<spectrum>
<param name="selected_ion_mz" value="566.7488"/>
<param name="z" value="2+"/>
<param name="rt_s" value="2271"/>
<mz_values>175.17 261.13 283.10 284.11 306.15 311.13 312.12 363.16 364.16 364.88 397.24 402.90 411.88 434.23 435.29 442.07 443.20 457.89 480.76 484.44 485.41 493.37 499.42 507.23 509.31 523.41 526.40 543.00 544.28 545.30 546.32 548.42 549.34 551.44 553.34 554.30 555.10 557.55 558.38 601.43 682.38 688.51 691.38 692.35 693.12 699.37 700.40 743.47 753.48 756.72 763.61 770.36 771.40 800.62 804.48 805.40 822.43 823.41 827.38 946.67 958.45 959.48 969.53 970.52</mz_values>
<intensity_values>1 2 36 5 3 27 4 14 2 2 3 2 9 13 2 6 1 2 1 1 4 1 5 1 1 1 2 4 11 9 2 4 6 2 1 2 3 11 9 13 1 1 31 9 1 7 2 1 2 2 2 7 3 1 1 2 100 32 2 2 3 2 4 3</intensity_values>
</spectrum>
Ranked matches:
* YFMEQAGMR: 99%
Elemental formula: C49H73N13O14S2; Mass error: -1.0 ppm; Intensity explained: 76%; Backbone bonds with an ion: 7 of 8; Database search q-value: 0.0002; Measured neutral mass: 1131.483 Da
Fragment annotation: 283.10: a2, 306.15: y2, 311.13: b2, 363.16: y3, 364.16: y3 13C, 411.88: y7^2, 434.23: y4, 435.29: y4 13C, 442.07: b3, 443.20: b3 13C, 485.41: y8^2, 544.28: y5-H2O, 557.55: precursor-H2O^2, 691.38: y6, 692.35: y6 13C, 699.37: b5, 700.40: b5 13C, 770.36: b6, 771.40: b6 13C, 805.40: y7-NH3, 822.43: y7, 823.41: y7 13C, 958.45: b8, 959.48: b8 13C, 969.53: y8

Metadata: Recorded for this sample: run type: fraction series; organism: Methanosaeta and Candidatus Velamenicoccus archaeovorus (enrichment culture); material: cells; medium: methanogenic medium with limonene as carbon source; extract: 10 000 S pellet (10kS cells); fraction: gel slice 01. Protein digestion was performed with trypsin. Run on LTQ Orbitrap Velos, fragmented with CID. Fragment tolerance: 0.5 m/z.